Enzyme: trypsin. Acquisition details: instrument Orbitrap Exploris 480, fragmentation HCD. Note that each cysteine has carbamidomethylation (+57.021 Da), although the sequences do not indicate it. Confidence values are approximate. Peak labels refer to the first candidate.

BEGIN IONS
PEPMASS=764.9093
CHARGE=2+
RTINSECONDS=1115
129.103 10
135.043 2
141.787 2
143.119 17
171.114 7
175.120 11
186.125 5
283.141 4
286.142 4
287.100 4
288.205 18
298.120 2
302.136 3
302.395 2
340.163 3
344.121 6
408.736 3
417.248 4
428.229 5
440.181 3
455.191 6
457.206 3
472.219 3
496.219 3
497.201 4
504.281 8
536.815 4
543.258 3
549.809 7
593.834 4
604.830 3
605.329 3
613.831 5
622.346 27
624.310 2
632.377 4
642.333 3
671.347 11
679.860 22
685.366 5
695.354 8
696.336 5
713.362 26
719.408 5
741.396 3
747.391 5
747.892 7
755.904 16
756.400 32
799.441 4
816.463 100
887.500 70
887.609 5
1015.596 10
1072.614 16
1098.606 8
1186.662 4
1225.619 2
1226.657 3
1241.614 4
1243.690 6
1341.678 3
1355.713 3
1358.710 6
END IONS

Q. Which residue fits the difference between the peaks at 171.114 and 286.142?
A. The separation is 115.028, consistent with aspartate (D) at residue mass 115.027.

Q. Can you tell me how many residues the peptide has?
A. Number of residues: 15.

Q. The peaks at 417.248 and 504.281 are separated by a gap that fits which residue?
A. The spacing of 87.033 matches serine (S), whose residue mass is 87.032.

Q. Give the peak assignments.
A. y1 +R = 175.12, y2 +L = 288.21, y3 +E = 417.25, y4 +S = 504.28, y5 +K = 632.38, y6 +S = 719.41, y7 +P = 816.46, y7 2+ = 408.74, y8 +A = 887.50, y9 +K = 1015.60, y10 +G = 1072.61, y10 2+ = 536.82, y11 +N = 1186.66, y11 2+ = 593.83, y12 +G = 1243.69, y12 2+ = 622.35, y13 +D = 1358.71, y13 2+ = 679.86, b2 +GI = 171.11, b3 +D = 286.14, b5 +GN = 457.21, b8 +GKA = 713.36, b13 = 1241.61, y7-NH3 = 799.44, y12-NH3 = 1226.66, y12-NH3 2+ = 613.83, y13-NH3 = 1341.68, y13-NH3 2+ = 671.35, b5-NH3 = 440.18, b6-H2O = 496.22, b6-NH3 = 497.20, b7-H2O = 624.31, b8-H2O = 695.35, b8-NH3 = 696.34, a2 = 143.12, a8 = 685.37, precursor-H2O 2+ = 755.90, precursor-NH3 2+ = 756.40, internal GK = 186.13, internal DGN = 287.10, internal DGNG = 344.12

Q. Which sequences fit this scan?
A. {"GIDGNGKAPSKSELR": "99%"}

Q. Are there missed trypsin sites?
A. 2 missed: after K7 and K11.